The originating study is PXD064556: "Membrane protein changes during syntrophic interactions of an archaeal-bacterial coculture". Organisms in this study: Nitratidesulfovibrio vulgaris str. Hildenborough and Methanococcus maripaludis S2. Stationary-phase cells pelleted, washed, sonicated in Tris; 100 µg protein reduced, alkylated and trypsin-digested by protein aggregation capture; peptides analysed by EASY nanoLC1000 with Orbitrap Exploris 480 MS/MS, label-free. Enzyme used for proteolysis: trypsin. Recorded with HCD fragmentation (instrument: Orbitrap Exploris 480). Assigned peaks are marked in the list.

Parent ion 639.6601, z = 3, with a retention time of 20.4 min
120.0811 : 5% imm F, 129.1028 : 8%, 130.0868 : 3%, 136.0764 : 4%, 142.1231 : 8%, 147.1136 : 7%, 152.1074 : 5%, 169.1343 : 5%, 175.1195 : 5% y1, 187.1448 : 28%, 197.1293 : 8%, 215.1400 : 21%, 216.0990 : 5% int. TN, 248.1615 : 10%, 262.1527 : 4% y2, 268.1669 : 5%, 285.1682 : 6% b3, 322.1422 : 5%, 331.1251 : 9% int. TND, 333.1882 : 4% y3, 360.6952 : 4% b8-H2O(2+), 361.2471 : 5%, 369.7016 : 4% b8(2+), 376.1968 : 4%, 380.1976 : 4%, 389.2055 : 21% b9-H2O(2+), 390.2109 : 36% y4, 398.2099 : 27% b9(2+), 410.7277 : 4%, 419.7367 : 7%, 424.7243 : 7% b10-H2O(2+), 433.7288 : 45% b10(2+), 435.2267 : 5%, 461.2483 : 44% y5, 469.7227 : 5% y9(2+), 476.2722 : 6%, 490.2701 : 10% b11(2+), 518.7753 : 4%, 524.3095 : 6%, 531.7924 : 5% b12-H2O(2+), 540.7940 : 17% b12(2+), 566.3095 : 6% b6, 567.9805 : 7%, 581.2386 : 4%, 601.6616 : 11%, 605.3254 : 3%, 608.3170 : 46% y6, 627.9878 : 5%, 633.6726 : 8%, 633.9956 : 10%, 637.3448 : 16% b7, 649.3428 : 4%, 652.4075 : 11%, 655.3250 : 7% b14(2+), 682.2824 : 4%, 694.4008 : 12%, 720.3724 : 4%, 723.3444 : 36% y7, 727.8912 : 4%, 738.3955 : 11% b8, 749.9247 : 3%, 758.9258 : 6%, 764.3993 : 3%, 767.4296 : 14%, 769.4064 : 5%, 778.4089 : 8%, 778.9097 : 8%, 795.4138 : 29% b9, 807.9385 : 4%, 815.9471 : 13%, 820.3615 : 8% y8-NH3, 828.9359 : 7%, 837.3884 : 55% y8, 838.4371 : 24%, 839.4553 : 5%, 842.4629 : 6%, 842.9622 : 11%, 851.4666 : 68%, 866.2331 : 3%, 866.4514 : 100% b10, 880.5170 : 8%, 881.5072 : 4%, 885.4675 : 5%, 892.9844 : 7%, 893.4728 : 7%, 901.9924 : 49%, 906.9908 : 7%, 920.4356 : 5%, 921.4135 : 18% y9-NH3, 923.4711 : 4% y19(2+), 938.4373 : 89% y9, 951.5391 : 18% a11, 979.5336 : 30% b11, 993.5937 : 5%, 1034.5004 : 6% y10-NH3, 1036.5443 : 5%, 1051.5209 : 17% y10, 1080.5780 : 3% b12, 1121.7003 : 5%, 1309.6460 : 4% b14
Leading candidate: AGRPPSATGAITNDFAGASR
Certainty: secure
Formula: C80H129N27O28 | Monoisotopic mass: 1915.9500 Da | Mass error: +4.4 ppm | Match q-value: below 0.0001 | Organism: Nitratidesulfovibrio vulgaris | Residues whose order the peaks leave open: G2-R3, P4-S6
Further peaks fit a co-eluting peptide: LTANEHEKLIDKYLTK (3+, m/z 639.36): y1 (147.11); b2 (215.14); y2 (248.16); y3 (361.25); y4 (524.31); y5 (652.41); y6 (767.43); y7 (880.52); b9 (1036.54); y9 (1121.70)